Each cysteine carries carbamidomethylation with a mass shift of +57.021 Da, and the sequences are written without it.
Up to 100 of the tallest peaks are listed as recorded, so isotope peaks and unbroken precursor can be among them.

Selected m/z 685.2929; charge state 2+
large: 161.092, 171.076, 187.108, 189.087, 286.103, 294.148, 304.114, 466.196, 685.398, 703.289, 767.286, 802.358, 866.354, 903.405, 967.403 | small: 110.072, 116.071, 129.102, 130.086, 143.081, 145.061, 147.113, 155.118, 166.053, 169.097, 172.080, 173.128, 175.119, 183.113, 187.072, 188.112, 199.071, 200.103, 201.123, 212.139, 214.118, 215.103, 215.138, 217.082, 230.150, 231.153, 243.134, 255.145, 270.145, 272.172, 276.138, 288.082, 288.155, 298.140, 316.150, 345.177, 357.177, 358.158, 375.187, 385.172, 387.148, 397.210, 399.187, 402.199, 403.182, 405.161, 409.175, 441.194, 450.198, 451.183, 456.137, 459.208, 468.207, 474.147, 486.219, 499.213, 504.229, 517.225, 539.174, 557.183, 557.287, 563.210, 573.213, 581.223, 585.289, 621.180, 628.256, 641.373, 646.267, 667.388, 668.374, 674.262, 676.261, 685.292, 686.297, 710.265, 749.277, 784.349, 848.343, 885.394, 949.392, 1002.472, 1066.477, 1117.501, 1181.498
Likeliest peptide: STDVTVGEDGDM(ox)K (confidence 99%)
Mods: oxidation on M12; Calculated monoisotopic mass: 1368.5715 Da; Intensity explained: 72%; Protein's organism: Spodoptera frugiperda
Peaks accounted for: 147.113 y1 +K, 294.148 y2 +M(ox), 409.175 y3 +D, 466.196 y4 +G, 581.223 y5 +D, 710.265 y6 +E, 767.286 y7 +G, 866.354 y8 +V, 967.403 y9 +T, 1066.477 y10 +V, 1181.498 y11 +D, 189.087 b2 +ST, 304.114 b3 +D, 403.182 b4 +V, 504.229 b5 +T, 129.102 y1-H2O, 130.086 y1-NH3, 230.150 y2-CH4SO, 276.138 y2-H2O, 345.177 y3-CH4SO, 402.199 y4-CH4SO, 517.225 y5-CH4SO, 563.210 y5-H2O, 646.267 y6-CH4SO, 703.289 y7-CH4SO, 749.277 y7-H2O, 802.358 y8-CH4SO, 848.343 y8-H2O, 903.405 y9-CH4SO, 949.392 y9-H2O, 1002.472 y10-CH4SO, 1117.501 y11-CH4SO, 171.076 b2-H2O, 286.103 b3-H2O, 385.172 b4-H2O, 486.219 b5-H2O, 585.289 b6-H2O, 161.092 a2, 375.187 a4, 685.292 p^2, 173.128 int. VT-CO, 183.113 int. VT-H2O, 187.072 int. GE, 187.108 int. DV-CO, 199.071 int. TD-H2O, 201.123 int. VT, 215.103 int. DV, 217.082 int. TD, 288.082 int. DGD, 298.140 int. TDV-H2O, 316.150 int. TDV, 172.080 b2-H2O+i, 188.112 int. DV-CO+i, 231.153 y2-CH4SO+i

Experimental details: Species listed for the study: Spodoptera frugiperda and Trichoplusia ni. Sample conditions: strain: Sf21; material: cells; extract: tryptic peptides, high pH reversed-phase prefractionated; method: MaxQuant Andromeda peak list, HCD FTMS. Proteins were subjected to digestion with trypsin. Charge deconvolution was applied to those fragments whose charge was readable.